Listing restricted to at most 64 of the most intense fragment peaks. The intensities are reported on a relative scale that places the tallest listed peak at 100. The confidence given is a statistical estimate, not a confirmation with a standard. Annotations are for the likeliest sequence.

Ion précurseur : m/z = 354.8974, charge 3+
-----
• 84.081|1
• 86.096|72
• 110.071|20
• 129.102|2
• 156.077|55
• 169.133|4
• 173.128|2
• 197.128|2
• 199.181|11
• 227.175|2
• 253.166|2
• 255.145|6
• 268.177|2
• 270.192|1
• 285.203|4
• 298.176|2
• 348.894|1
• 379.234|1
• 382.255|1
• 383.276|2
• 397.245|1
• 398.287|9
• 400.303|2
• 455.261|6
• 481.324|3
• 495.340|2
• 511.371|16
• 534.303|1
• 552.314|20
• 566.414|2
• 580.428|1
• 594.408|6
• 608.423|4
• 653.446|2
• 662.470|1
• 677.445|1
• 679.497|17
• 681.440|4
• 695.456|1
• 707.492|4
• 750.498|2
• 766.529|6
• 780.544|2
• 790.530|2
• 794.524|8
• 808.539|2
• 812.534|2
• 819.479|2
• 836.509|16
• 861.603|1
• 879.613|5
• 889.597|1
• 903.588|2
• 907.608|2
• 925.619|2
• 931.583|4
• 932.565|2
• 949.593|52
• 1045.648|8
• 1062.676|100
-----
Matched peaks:
156.08  y1 +H
255.15  y2 +V
455.26  y4 +VT
552.31  y5 +P
836.51  y7 +RK
949.59  y8 +I
227.18  b2 +II
383.28  b3 +R
511.37  b4 +K
608.42  b5 +P
707.49  b6 +V
808.54  b7 +T
907.61  b8 +V
534.30  y5-H2O
819.48  y7-NH3
931.58  y8-H2O
932.57  y8-NH3
790.53  b7-H2O
889.60  b8-H2O
199.18  a2
580.43  a5
679.50  a6
780.54  a7
879.61  a8
348.89  precursor-H2O³⁺
1062.68  precursor
169.13  PV-CO internal
197.13  PV internal
270.19  IR internal
285.20  RK internal
298.18  PVT internal
382.26  RKP internal
397.25  PVTV internal
398.29  IRK internal
481.32  RKPV internal
495.34  IRKP internal
84.08  imm(K-NH3)
86.10  imm(L/I)
110.07  imm(H)
Call: IIRKPVTVH
Chance of being right: 99%
Modifications: none; Molecular formula: C49H87N15O11; Theoretical neutral mass: 1061.6709 Da; Precursor error: -0.5 ppm; Bonds covered: 8 of 8; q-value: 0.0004; Protein match: Large ribosomal subunit protein eL19 (RPL19, P84098); Protein positions: 50-58; Neutral mass: 1061.670 Da; Stretches of unproven order: none

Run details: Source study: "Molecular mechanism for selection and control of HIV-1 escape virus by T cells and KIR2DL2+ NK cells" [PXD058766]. Species listed for the study: Homo sapiens and Human immunodeficiency virus 1. The study examines how HLA-C*12:02-restricted CD8+ T cells select an HIV-1 Pol escape mutant (PolV472A) and how KIR2DL2+ NK cells recognise cells infected with it. HLA class I immunopeptidomes were profiled from CD4.221-C*12:02 cells infected with wild-type NL4-3 or the PolV472A mutant virus, each sample split into odd and even HPLC fraction pools. Recorded for this sample: strain: CD4.221-C*12:02; material: B lymphoblastoid cells; treatment: HIV-1 NL4-3 PolV472A infection; genotype: virus Pol V472A mutant; time: 3 days post infection; extract: HLA class I peptides (W6/32 immunoprecipitation); fraction: even fraction pool. Enzyme: none (no digestion step). Source instrument: Q Exactive HF.